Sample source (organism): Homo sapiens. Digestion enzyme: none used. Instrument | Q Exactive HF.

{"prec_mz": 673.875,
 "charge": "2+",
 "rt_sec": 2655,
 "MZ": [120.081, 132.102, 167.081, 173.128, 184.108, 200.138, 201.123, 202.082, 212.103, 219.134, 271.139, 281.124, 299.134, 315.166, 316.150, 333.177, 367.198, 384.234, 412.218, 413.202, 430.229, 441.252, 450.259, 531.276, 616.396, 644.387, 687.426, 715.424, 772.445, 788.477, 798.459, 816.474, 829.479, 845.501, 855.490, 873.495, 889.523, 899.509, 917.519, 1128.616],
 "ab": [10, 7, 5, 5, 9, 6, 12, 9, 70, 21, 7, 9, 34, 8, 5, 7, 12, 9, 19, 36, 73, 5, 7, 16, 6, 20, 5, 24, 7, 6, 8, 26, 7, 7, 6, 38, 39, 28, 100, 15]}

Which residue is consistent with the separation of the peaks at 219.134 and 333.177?
The residue matching the gap of 114.043 is asparagine (N), residue mass 114.043.

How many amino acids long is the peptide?
The peptide has 12 residues.

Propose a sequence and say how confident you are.
NLRFLATTPNSL
P(correct): 0.99
Could also be: none

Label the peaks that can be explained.
132.10 is y1; 219.13 is y2; 333.18 is y3; 430.23 is y4; 531.28 is y5; 384.23 is b3; 644.39 is b5; 715.42 is b6; 816.47 is b7; 917.52 is b8; 1128.62 is b10; 201.12 is y2-H2O; 315.17 is y3-H2O; 316.15 is y3-NH3; 412.22 is y4-H2O; 413.20 is y4-NH3; 798.46 is b7-H2O; 899.51 is b8-H2O; 450.26 is b8-H2O++; 200.14 is a2; 616.40 is a5; 687.43 is a6; 788.48 is a7; 889.52 is a8; 184.11 is internal PN-CO; 202.08 is internal NS; 212.10 is internal PN; 281.12 is internal PNS-H2O; 299.13 is internal PNS; 120.08 is F immonium

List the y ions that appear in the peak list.
y1, y2, y3, y4 and y5.

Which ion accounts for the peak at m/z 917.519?
At m/z 917.519 the ion is b8, which denotes the first 8 residues (NLRFLATT), charge 1+.

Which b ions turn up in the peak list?
b3, b5, b6, b7, b8 and b10.